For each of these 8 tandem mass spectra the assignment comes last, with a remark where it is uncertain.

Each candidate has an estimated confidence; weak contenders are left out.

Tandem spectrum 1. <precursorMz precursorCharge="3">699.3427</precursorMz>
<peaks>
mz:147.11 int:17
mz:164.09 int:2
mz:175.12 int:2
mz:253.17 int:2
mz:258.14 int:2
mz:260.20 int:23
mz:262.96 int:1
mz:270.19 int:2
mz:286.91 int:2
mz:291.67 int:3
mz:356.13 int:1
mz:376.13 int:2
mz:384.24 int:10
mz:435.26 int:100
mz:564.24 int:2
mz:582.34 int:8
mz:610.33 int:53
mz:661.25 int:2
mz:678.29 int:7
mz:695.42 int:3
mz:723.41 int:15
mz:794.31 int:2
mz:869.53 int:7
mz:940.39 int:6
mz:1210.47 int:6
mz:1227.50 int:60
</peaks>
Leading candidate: unknown

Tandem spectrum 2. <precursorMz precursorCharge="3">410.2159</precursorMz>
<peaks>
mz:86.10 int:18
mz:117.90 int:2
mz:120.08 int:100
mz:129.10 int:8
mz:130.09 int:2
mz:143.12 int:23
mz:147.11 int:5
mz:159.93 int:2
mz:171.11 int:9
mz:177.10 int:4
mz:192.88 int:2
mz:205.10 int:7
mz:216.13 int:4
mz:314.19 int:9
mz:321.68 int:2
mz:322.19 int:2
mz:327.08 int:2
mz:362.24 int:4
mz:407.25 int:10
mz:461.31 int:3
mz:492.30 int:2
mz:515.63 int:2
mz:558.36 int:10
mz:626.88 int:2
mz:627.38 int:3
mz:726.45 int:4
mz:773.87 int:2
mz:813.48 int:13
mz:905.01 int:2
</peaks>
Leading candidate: FGLSVS[Phospho]PVSKK [very high, 98%]
Annotated peaks:
<peaks>
mz:86.10 int:18 [imm(L/I)]
mz:117.90 int:2 [?]
mz:120.08 int:100 [imm(F)]
mz:129.10 int:8 [y1-H2O]
mz:130.09 int:2 [y1-NH3]
mz:143.12 int:23 [internal GL-CO]
mz:147.11 int:5 [y1]
mz:159.93 int:2 [?]
mz:171.11 int:9 [internal GL]
mz:177.10 int:4 [a2]
mz:192.88 int:2 [?]
mz:205.10 int:7 [b2]
mz:216.13 int:4 [internal SK]
mz:314.19 int:9 [y6-H3PO4++]
mz:321.68 int:2 [?]
mz:322.19 int:2 [?]
mz:327.08 int:2 [?]
mz:362.24 int:4 [y3]
mz:407.25 int:10 [y8-H3PO4++]
mz:461.31 int:3 [y4]
mz:492.30 int:2 [y10-H3PO4++]
mz:515.63 int:2 [?]
mz:558.36 int:10 [y5]
mz:626.88 int:2 [?]
mz:627.38 int:3 [y6-H3PO4]
mz:726.45 int:4 [y7-H3PO4]
mz:773.87 int:2 [?]
mz:813.48 int:13 [y8-H3PO4]
mz:905.01 int:2 [?]
</peaks>

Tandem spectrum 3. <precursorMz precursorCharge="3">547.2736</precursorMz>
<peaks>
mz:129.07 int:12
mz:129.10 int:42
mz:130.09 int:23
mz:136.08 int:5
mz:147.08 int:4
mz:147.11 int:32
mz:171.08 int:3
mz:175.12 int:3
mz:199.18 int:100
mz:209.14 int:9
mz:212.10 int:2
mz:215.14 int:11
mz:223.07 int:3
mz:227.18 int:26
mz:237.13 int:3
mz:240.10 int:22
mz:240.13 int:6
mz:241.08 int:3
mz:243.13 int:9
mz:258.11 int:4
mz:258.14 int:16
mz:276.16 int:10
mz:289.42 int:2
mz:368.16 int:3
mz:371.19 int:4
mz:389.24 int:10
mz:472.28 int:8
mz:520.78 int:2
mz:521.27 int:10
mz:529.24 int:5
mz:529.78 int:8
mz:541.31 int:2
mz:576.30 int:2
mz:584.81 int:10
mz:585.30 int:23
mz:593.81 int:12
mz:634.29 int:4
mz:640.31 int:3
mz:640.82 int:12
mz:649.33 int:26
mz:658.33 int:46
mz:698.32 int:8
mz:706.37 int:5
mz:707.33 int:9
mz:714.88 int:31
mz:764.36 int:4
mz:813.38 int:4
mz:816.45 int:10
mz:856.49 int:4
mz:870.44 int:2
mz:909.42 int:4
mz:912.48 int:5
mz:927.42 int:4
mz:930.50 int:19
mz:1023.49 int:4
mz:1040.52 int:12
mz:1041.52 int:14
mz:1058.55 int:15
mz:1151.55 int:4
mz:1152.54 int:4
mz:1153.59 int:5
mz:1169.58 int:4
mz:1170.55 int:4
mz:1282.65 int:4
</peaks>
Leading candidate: ILEQQNTSRT[Phospho]LEK [low, 50%]; or ILEQQNTS[Phospho]RTLEK [low, 40%]
Localization is not certain.
Annotated peaks for the leading candidate:
<peaks>
mz:129.07 int:12 [?]
mz:129.10 int:42 [y1-H2O]
mz:130.09 int:23 [y1-NH3]
mz:136.08 int:5 [?]
mz:147.08 int:4 [?]
mz:147.11 int:32 [y1]
mz:171.08 int:3 [?]
mz:175.12 int:3 [?]
mz:199.18 int:100 [a2]
mz:209.14 int:9 [?]
mz:212.10 int:2 [?]
mz:215.14 int:11 [internal LE-CO]
mz:223.07 int:3 [?]
mz:227.18 int:26 [b2]
mz:237.13 int:3 [?]
mz:240.10 int:22 [internal EQ-H2O]
mz:240.13 int:6 [?]
mz:241.08 int:3 [?]
mz:243.13 int:9 [internal LE]
mz:258.11 int:4 [internal EQ]
mz:258.14 int:16 [y2-H2O]
mz:276.16 int:10 [y2]
mz:289.42 int:2 [?]
mz:368.16 int:3 [?]
mz:371.19 int:4 [internal LEQ]
mz:389.24 int:10 [y3]
mz:472.28 int:8 [y4-H3PO4]
mz:520.78 int:2 [?]
mz:521.27 int:10 [?]
mz:529.24 int:5 [?]
mz:529.78 int:8 [y9-H3PO4++]
mz:541.31 int:2 [?]
mz:576.30 int:2 [?]
mz:584.81 int:10 [?]
mz:585.30 int:23 [?]
mz:593.81 int:12 [y10-H3PO4++]
mz:634.29 int:4 [y10-NH3++]
mz:640.31 int:3 [?]
mz:640.82 int:12 [?]
mz:649.33 int:26 [?]
mz:658.33 int:46 [y11-H3PO4++]
mz:698.32 int:8 [y11-H2O++]
mz:706.37 int:5 [?]
mz:707.33 int:9 [y11++]
mz:714.88 int:31 [y12-H3PO4++]
mz:764.36 int:4 [?]
mz:813.38 int:4 [y6]
mz:816.45 int:10 [y7-H3PO4]
mz:856.49 int:4 [?]
mz:870.44 int:2 [?]
mz:909.42 int:4 [?]
mz:912.48 int:5 [?]
mz:927.42 int:4 [?]
mz:930.50 int:19 [y8-H3PO4]
mz:1023.49 int:4 [?]
mz:1040.52 int:12 [?]
mz:1041.52 int:14 [?]
mz:1058.55 int:15 [y9-H3PO4]
mz:1151.55 int:4 [?]
mz:1152.54 int:4 [?]
mz:1153.59 int:5 [b10-H3PO4]
mz:1169.58 int:4 [?]
mz:1170.55 int:4 [?]
mz:1282.65 int:4 [?]
</peaks>

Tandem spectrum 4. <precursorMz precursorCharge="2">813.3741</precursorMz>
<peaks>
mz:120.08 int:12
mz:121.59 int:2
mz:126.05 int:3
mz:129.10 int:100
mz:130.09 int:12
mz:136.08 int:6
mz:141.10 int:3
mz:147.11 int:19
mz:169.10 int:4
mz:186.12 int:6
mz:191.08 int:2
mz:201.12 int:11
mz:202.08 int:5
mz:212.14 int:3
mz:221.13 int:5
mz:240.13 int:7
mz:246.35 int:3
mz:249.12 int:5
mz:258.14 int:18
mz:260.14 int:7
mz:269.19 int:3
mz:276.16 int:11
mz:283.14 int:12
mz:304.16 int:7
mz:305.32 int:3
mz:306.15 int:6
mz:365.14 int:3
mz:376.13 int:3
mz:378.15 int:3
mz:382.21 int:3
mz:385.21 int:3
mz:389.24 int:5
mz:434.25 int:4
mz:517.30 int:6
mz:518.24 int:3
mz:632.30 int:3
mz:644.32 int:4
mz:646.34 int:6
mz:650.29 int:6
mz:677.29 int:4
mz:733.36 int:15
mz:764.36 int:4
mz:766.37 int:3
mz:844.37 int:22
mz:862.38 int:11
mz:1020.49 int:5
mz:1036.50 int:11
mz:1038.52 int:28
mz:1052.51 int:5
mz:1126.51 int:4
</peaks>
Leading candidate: FT[Phospho]MKPAHSEGAIEK [high, 90%]; or FTMKPAHS[Phospho]EGAIEK [very low, 10%]
Localization is not certain.
Annotated peaks for the leading candidate:
<peaks>
mz:120.08 int:12 [imm(F)]
mz:121.59 int:2 [?]
mz:126.05 int:3 [?]
mz:129.10 int:100 [y1-H2O]
mz:130.09 int:12 [y1-NH3]
mz:136.08 int:6 [?]
mz:141.10 int:3 [?]
mz:147.11 int:19 [y1]
mz:169.10 int:4 [?]
mz:186.12 int:6 [?]
mz:191.08 int:2 [?]
mz:201.12 int:11 [?]
mz:202.08 int:5 [?]
mz:212.14 int:3 [?]
mz:221.13 int:5 [?]
mz:240.13 int:7 [?]
mz:246.35 int:3 [?]
mz:249.12 int:5 [?]
mz:258.14 int:18 [y2-H2O]
mz:260.14 int:7 [?]
mz:269.19 int:3 [?]
mz:276.16 int:11 [y2]
mz:283.14 int:12 [?]
mz:304.16 int:7 [?]
mz:305.32 int:3 [?]
mz:306.15 int:6 [internal PAH]
mz:365.14 int:3 [?]
mz:376.13 int:3 [?]
mz:378.15 int:3 [?]
mz:382.21 int:3 [?]
mz:385.21 int:3 [?]
mz:389.24 int:5 [y3]
mz:434.25 int:4 [internal KPAH]
mz:517.30 int:6 [y5]
mz:518.24 int:3 [?]
mz:632.30 int:3 [?]
mz:644.32 int:4 [?]
mz:646.34 int:6 [y6]
mz:650.29 int:6 [?]
mz:677.29 int:4 [?]
mz:733.36 int:15 [y7]
mz:764.36 int:4 [?]
mz:766.37 int:3 [?]
mz:844.37 int:22 [?]
mz:862.38 int:11 [?]
mz:1020.49 int:5 [y10-H2O]
mz:1036.50 int:11 [?]
mz:1038.52 int:28 [y10]
mz:1052.51 int:5 [?]
mz:1126.51 int:4 [?]
</peaks>

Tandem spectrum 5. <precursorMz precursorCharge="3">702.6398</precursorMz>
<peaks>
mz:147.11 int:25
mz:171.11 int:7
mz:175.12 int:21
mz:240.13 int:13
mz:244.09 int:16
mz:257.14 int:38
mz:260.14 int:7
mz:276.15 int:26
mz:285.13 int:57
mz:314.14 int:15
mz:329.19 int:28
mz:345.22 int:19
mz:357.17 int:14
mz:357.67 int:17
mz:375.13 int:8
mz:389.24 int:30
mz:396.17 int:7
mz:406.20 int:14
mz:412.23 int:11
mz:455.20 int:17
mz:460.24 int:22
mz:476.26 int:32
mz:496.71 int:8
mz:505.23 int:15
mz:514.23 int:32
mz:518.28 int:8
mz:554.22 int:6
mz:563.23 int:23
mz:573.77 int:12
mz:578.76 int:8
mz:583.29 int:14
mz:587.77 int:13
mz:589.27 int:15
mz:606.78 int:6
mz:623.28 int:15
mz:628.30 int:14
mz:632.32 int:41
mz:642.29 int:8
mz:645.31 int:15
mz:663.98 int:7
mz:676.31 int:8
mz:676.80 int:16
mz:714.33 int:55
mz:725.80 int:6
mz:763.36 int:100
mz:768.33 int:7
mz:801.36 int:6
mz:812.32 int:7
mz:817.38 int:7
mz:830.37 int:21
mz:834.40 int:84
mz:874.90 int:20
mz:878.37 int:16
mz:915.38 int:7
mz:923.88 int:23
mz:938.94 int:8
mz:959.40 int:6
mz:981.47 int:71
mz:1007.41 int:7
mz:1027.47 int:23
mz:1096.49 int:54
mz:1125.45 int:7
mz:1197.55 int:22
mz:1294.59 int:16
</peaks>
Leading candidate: MKDRNS[Phospho]PTDFAMNELEK [very high, 99%]
Annotated peaks:
<peaks>
mz:147.11 int:25 [y1]
mz:171.11 int:7 [?]
mz:175.12 int:21 [?]
mz:240.13 int:13 [?]
mz:244.09 int:16 [internal NE]
mz:257.14 int:38 [?]
mz:260.14 int:7 [b2]
mz:276.15 int:26 [y2]
mz:285.13 int:57 [?]
mz:314.14 int:15 [internal PTD]
mz:329.19 int:28 [?]
mz:345.22 int:19 [?]
mz:357.17 int:14 [internal NEL]
mz:357.67 int:17 [b6-H3PO4++]
mz:375.13 int:8 [internal MNE]
mz:389.24 int:30 [y3]
mz:396.17 int:7 [?]
mz:406.20 int:14 [b7-H3PO4++]
mz:412.23 int:11 [?]
mz:455.20 int:17 [?]
mz:460.24 int:22 [?]
mz:476.26 int:32 [?]
mz:496.71 int:8 [b8-H2O++]
mz:505.23 int:15 [?]
mz:514.23 int:32 [?]
mz:518.28 int:8 [y4]
mz:554.22 int:6 [b9-H2O++]
mz:563.23 int:23 [b9++]
mz:573.77 int:12 [?]
mz:578.76 int:8 [?]
mz:583.29 int:14 [?]
mz:587.77 int:13 [b10-H3PO4++]
mz:589.27 int:15 [?]
mz:606.78 int:6 [?]
mz:623.28 int:15 [b11-H3PO4++]
mz:628.30 int:14 [?]
mz:632.32 int:41 [y5]
mz:642.29 int:8 [?]
mz:645.31 int:15 [b5]
mz:663.98 int:7 [?]
mz:676.31 int:8 [?]
mz:676.80 int:16 [?]
mz:714.33 int:55 [b6-H3PO4]
mz:725.80 int:6 [?]
mz:763.36 int:100 [y6]
mz:768.33 int:7 [?]
mz:801.36 int:6 [?]
mz:812.32 int:7 [b6]
mz:817.38 int:7 [y7-NH3]
mz:830.37 int:21 [?]
mz:834.40 int:84 [y7]
mz:874.90 int:20 [y15-H3PO4++]
mz:878.37 int:16 [?]
mz:915.38 int:7 [y15-NH3++]
mz:923.88 int:23 [y15++]
mz:938.94 int:8 [y16-H3PO4++]
mz:959.40 int:6 [?]
mz:981.47 int:71 [y8]
mz:1007.41 int:7 [?]
mz:1027.47 int:23 [b9-H3PO4]
mz:1096.49 int:54 [y9]
mz:1125.45 int:7 [b9]
mz:1197.55 int:22 [y10]
mz:1294.59 int:16 [y11]
</peaks>

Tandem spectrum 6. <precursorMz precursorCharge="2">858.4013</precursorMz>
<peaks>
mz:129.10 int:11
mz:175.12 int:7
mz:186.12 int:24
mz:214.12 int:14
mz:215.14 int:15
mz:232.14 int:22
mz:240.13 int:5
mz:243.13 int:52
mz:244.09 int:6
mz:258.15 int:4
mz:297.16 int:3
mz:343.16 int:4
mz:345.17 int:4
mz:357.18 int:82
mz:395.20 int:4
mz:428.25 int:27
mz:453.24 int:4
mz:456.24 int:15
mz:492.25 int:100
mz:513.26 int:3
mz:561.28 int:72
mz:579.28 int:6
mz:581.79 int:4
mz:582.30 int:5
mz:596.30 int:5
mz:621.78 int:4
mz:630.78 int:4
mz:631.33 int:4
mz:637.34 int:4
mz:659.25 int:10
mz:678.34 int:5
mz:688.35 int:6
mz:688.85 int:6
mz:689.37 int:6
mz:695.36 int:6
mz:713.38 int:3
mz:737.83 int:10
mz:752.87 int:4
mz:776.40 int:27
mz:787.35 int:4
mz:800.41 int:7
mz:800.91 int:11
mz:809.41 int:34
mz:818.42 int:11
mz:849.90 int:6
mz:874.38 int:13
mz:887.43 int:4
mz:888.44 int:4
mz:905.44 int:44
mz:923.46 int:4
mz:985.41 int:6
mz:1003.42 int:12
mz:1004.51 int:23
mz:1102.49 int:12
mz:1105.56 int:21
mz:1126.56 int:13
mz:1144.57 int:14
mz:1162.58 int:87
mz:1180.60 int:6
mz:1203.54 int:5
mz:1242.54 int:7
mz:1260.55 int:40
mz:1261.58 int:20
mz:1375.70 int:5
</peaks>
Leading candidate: IENVGTVESKS[Phospho]PYGR [very high, 99%]
Annotated peaks:
<peaks>
mz:129.10 int:11 [?]
mz:175.12 int:7 [y1]
mz:186.12 int:24 [internal NV-CO]
mz:214.12 int:14 [internal NV]
mz:215.14 int:15 [a2]
mz:232.14 int:22 [y2]
mz:240.13 int:5 [internal VGT-H2O]
mz:243.13 int:52 [b2]
mz:244.09 int:6 [internal EN]
mz:258.15 int:4 [internal VGT]
mz:297.16 int:3 [?]
mz:343.16 int:4 [internal ENV]
mz:345.17 int:4 [internal ESK]
mz:357.18 int:82 [b3]
mz:395.20 int:4 [y3]
mz:428.25 int:27 [a4]
mz:453.24 int:4 [?]
mz:456.24 int:15 [b4]
mz:492.25 int:100 [y4]
mz:513.26 int:3 [b5]
mz:561.28 int:72 [y5-H3PO4]
mz:579.28 int:6 [?]
mz:581.79 int:4 [y11-H3PO4++]
mz:582.30 int:5 [y11-H3PO4++ isotope]
mz:596.30 int:5 [b6-H2O]
mz:621.78 int:4 [y11-H2O++]
mz:630.78 int:4 [y11++]
mz:631.33 int:4 [y12-H3PO4++]
mz:637.34 int:4 [?]
mz:659.25 int:10 [y5]
mz:678.34 int:5 [?]
mz:688.35 int:6 [y13-H3PO4++]
mz:688.85 int:6 [y13-H3PO4++ isotope]
mz:689.37 int:6 [y6-H3PO4]
mz:695.36 int:6 [b7-H2O]
mz:713.38 int:3 [b7]
mz:737.83 int:10 [?]
mz:752.87 int:4 [y14-H3PO4++]
mz:776.40 int:27 [y7-H3PO4]
mz:787.35 int:4 [y6]
mz:800.41 int:7 [?]
mz:800.91 int:11 [?]
mz:809.41 int:34 [precursor-H3PO4++]
mz:818.42 int:11 [?]
mz:849.90 int:6 [precursor-NH3++]
mz:874.38 int:13 [y7]
mz:887.43 int:4 [?]
mz:888.44 int:4 [?]
mz:905.44 int:44 [y8-H3PO4]
mz:923.46 int:4 [?]
mz:985.41 int:6 [y8-H2O]
mz:1003.42 int:12 [y8]
mz:1004.51 int:23 [y9-H3PO4]
mz:1102.49 int:12 [y9]
mz:1105.56 int:21 [y10-H3PO4]
mz:1126.56 int:13 [b11-H3PO4]
mz:1144.57 int:14 [?]
mz:1162.58 int:87 [y11-H3PO4]
mz:1180.60 int:6 [?]
mz:1203.54 int:5 [y10]
mz:1242.54 int:7 [y11-H2O]
mz:1260.55 int:40 [y11]
mz:1261.58 int:20 [?]
mz:1375.70 int:5 [y13-H3PO4]
</peaks>

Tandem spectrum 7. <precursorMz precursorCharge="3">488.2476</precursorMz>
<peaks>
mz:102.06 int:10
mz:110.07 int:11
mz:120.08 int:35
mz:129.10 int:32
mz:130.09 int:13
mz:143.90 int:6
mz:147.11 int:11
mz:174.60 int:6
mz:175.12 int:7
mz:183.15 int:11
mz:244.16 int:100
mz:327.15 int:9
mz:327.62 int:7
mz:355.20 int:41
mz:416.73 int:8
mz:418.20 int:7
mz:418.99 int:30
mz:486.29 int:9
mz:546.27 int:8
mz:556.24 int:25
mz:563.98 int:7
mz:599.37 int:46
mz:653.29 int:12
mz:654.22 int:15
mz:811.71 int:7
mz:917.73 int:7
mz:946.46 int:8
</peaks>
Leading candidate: TNS[Phospho]RDPILIEPK [moderate, 65%]; or T[Phospho]NSRDPILIEPK [very low, 30%]
Localization is not certain.
Annotated peaks for the leading candidate:
<peaks>
mz:102.06 int:10 [imm(E)]
mz:110.07 int:11 [?]
mz:120.08 int:35 [?]
mz:129.10 int:32 [y1-H2O]
mz:130.09 int:13 [y1-NH3]
mz:143.90 int:6 [?]
mz:147.11 int:11 [y1]
mz:174.60 int:6 [?]
mz:175.12 int:7 [?]
mz:183.15 int:11 [?]
mz:244.16 int:100 [y2]
mz:327.15 int:9 [b6-H3PO4++]
mz:327.62 int:7 [b5++]
mz:355.20 int:41 [y3-H2O]
mz:416.73 int:8 [?]
mz:418.20 int:7 [?]
mz:418.99 int:30 [?]
mz:486.29 int:9 [y4]
mz:546.27 int:8 [?]
mz:556.24 int:25 [b5-H3PO4]
mz:563.98 int:7 [?]
mz:599.37 int:46 [y5]
mz:653.29 int:12 [b6-H3PO4]
mz:654.22 int:15 [b5]
mz:811.71 int:7 [?]
mz:917.73 int:7 [?]
mz:946.46 int:8 [?]
</peaks>

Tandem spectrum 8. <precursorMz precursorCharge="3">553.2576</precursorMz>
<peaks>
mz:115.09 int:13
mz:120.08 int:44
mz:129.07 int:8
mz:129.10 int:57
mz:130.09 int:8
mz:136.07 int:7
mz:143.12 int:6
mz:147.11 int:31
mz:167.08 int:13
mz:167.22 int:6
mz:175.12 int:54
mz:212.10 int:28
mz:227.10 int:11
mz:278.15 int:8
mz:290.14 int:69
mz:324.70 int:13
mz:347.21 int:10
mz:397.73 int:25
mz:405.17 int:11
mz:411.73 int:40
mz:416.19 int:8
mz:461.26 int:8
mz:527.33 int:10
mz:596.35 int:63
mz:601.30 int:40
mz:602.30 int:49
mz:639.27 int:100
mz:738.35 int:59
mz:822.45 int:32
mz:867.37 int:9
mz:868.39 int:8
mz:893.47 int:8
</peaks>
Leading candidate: KRELS[Phospho]PEVSFDDR [very high, 99%]
Annotated peaks:
<peaks>
mz:115.09 int:13 [?]
mz:120.08 int:44 [imm(F)]
mz:129.07 int:8 [?]
mz:129.10 int:57 [?]
mz:130.09 int:8 [?]
mz:136.07 int:7 [?]
mz:143.12 int:6 [?]
mz:147.11 int:31 [?]
mz:167.08 int:13 [?]
mz:167.22 int:6 [?]
mz:175.12 int:54 [y1]
mz:212.10 int:28 [?]
mz:227.10 int:11 [internal PE]
mz:278.15 int:8 [?]
mz:290.14 int:69 [y2]
mz:324.70 int:13 [?]
mz:347.21 int:10 [b6-H3PO4++]
mz:397.73 int:25 [?]
mz:405.17 int:11 [y3]
mz:411.73 int:40 [b7-H3PO4++]
mz:416.19 int:8 [?]
mz:461.26 int:8 [b8-H3PO4++]
mz:527.33 int:10 [b4]
mz:596.35 int:63 [b5-H3PO4]
mz:601.30 int:40 [?]
mz:602.30 int:49 [?]
mz:639.27 int:100 [y5]
mz:738.35 int:59 [y6]
mz:822.45 int:32 [b7-H3PO4]
mz:867.37 int:9 [y7]
mz:868.39 int:8 [?]
mz:893.47 int:8 [?]
</peaks>

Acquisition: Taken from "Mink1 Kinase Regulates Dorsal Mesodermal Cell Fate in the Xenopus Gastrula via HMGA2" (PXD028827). Organism(s): Xenopus tropicalis. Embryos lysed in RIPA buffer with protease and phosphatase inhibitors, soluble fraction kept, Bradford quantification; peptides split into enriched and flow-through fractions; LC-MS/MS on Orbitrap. MS instrument: LTQ Orbitrap Elite.